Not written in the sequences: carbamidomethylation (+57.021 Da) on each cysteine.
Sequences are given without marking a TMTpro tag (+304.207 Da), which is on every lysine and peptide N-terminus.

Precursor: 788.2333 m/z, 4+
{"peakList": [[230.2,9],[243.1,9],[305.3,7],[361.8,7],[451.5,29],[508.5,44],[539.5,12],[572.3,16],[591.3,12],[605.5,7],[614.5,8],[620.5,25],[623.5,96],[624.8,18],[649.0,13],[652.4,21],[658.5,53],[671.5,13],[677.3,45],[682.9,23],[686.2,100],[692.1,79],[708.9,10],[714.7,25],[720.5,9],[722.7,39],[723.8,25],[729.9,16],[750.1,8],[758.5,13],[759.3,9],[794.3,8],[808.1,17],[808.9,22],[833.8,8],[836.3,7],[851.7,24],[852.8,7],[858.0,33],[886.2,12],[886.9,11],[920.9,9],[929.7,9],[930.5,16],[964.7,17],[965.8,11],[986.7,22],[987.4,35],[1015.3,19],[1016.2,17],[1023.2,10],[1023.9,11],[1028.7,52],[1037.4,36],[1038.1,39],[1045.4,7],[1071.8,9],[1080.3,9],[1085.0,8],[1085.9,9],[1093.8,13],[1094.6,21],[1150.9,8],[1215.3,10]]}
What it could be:
  IKDRLPLAVVGSNTIIEVN[Deamidated]GK [98%]
Mods: deamidation on N19
Formula: C123[13C]21H248N30[15N]6O40
Calculated monoisotopic mass: 3148.9005 Da
Bonds covered: 13 of 20
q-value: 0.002
Protein match: Septin-7 (Septin7, O55131)
Position in protein: 239-259
Stretches of unproven order: I1-R4, L5-V9
Peak annotations:
ion	m/z
y4^2	361.8
y1	451.5
y2	508.5
y7^2	539.5
y3-H2O	605.5
b12^3	620.5
y3	623.5
b13^3	658.5
b14^3	692.1
y4	722.7
b9^2	808.1
y5	851.7
y5+i	852.8
b10^2	858.0
b11^2	886.2
b12-H2O^2	920.9
b12^2	929.7
y6	964.7
b13^2	986.7
y17^2	1015.3
b14^2	1037.4

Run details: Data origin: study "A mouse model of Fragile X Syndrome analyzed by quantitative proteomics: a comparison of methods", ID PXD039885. The sample was sourced from Mus musculus. Recorded for this sample: material: cerebellum; tmt mix: wild type and Fmr1 knockout. Proteolysis: trypsin. The mass spectrometer used was Orbitrap Eclipse, with HCD as the fragmentation method. MS2 resolution: low (0.5 m/z tolerance).